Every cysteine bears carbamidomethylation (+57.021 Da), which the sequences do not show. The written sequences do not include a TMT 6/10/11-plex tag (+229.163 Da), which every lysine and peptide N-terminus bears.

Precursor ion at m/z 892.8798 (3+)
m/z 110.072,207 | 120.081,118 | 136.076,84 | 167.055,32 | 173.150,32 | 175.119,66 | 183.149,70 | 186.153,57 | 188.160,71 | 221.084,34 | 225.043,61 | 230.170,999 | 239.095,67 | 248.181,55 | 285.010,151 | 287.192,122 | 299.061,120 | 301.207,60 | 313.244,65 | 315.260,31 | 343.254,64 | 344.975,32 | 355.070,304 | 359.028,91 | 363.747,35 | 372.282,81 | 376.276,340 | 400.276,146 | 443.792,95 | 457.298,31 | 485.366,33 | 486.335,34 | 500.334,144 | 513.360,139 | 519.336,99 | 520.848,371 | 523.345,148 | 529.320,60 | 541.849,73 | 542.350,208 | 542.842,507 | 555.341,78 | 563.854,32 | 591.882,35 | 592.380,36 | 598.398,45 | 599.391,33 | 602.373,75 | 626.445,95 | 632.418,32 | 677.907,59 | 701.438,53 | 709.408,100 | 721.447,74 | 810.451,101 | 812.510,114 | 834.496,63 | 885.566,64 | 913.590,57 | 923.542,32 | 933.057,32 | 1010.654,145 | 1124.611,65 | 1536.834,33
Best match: GILLADAAEKPEPPALLE[+14.0157]K - probable, 90%
Precursor mass error: +3.5 ppm
Species: Mus musculus
Order not shown by the fragments: A5-D6, A7-E12, P14-L16
Matched peaks:
m/z 110.072,207 (none) | 120.081,118 (none) | 136.076,84 (none) | 167.055,32 (none) | 173.150,32 (none) | 175.119,66 (none) | 183.149,70 (none) | 186.153,57 (none) | 188.160,71 (none) | 221.084,34 (none) | 225.043,61 (none) | 230.170,999 (intact tag) | 239.095,67 (none) | 248.181,55 (none) | 285.010,151 (none) | 287.192,122 (b1) | 299.061,120 (none) | 301.207,60 (none) | 313.244,65 (none) | 315.260,31 (none) | 343.254,64 (none) | 344.975,32 (none) | 355.070,304 (none) | 359.028,91 (none) | 363.747,35 (none) | 372.282,81 (a2) | 376.276,340 (y1) | 400.276,146 (b2) | 443.792,95 (none) | 457.298,31 (y6 2+) | 485.366,33 (a3) | 486.335,34 (none) | 500.334,144 (none) | 513.360,139 (b3) | 519.336,99 (y2) | 520.848,371 (none) | 523.345,148 (none) | 529.320,60 (none) | 541.849,73 (none) | 542.350,208 (none) | 542.842,507 (none) | 555.341,78 (none) | 563.854,32 (none) | 591.882,35 (none) | 592.380,36 (none) | 598.398,45 (none) | 599.391,33 (none) | 602.373,75 (none) | 626.445,95 (b4) | 632.418,32 (y3) | 677.907,59 (none) | 701.438,53 (none) | 709.408,100 (none) | 721.447,74 (none) | 810.451,101 (none) | 812.510,114 (b6) | 834.496,63 (none) | 885.566,64 (none) | 913.590,57 (y6) | 923.542,32 (none) | 933.057,32 (y13 2+) | 1010.654,145 (y7) | 1124.611,65 (none) | 1536.834,33 (none)

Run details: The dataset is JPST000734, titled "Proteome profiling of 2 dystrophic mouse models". Taxonomy: Mus musculus. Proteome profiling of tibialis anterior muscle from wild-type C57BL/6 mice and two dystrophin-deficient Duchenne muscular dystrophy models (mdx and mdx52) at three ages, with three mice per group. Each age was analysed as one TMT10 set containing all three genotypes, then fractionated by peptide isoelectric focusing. Sample details: strain: C57BL/6 background; material: tibialis anterior muscle; health: mixed: healthy and Duchenne muscular dystrophy models; multiplexed genotypes: wild type, mdx, mdx52 (3 mice each); fraction: IEF fraction 68. Proteolytic enzyme: trypsin. Fragmentation was carried out by HCD, with Q Exactive as the instrument.